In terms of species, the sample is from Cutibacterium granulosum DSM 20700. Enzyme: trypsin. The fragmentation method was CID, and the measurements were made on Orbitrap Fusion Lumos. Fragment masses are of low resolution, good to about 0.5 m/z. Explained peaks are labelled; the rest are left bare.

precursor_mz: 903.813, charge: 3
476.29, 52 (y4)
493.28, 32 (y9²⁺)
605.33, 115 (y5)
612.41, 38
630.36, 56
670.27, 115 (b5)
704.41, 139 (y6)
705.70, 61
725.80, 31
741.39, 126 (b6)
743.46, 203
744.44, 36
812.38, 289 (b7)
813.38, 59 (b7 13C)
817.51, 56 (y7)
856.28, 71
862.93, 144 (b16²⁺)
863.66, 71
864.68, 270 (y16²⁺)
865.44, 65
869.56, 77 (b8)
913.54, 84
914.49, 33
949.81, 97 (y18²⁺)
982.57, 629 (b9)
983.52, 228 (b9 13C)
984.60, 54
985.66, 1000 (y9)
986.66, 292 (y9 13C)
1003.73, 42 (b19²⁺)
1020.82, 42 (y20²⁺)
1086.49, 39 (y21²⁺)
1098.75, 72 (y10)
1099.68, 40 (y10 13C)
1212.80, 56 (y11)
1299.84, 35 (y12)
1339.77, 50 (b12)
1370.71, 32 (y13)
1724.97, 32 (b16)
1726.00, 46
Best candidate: VFEYMAAGIPFIASNLPALVESLEK
P(correct): 0.99
Modified residues: none
Molecular formula: C127H197N27O36S
Matched intensity: 83%
Bond coverage: 15 of 24
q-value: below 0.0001
Stretches of unproven order: V1-Y4, P10-I12, P17-A18, S22-K25